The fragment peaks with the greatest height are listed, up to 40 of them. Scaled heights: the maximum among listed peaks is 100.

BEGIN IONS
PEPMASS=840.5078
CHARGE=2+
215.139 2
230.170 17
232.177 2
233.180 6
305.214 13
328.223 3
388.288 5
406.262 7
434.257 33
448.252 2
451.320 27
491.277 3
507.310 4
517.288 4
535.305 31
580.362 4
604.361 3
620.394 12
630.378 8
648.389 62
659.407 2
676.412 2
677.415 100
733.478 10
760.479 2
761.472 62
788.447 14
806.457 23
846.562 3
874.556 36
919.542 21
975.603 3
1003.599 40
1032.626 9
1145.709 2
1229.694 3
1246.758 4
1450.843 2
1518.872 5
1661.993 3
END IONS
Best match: (tmtpro)-ETLIIEPEK(tmtpro) - confident, 99%
Mods: a TMTpro tag on the N-terminus and a TMTpro tag on K9
Formula: C64[13C]14H132N12[15N]4O23
Error: +0.5 ppm
Explained intensity: 91%
From protein: Protein phosphatase 1 regulatory subunit 12A (Ppp1r12a, Q9DBR7)
Location: 321-329
Taxon: Mus musculus
Neutral mass: 1679.001 Da
Labelled peaks: 215.139 int. TL, 305.214 whole tag, 328.223 int. TLI, 406.262 a1, 434.257 b1, 451.320 y1, 507.310 a2, 517.288 b2-H2O, 535.305 b2, 580.362 y2, 620.394 a3, 630.378 b3-H2O, 648.389 b3, 659.407 y3-H2O, 677.415 y3, 733.478 a4, 761.472 b4, 788.447 y4-H2O, 806.457 y4, 846.562 a5, 874.556 b5, 919.542 y5, 975.603 a6, 1003.599 b6, 1032.626 y6, 1145.709 y7, 1229.694 b8, 1246.758 y8

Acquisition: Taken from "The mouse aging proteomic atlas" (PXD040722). Sample: Mus musculus. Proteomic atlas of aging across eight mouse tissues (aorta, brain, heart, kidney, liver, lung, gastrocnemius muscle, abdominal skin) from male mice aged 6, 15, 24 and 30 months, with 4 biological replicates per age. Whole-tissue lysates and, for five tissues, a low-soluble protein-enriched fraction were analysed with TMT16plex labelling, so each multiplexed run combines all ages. The sample: strain: C57BL/6J; genotype: wild type; mixed in run: ages 6, 15, 24 and 30 months. Digestion was done with trypsin. Instrument | Orbitrap Fusion Lumos.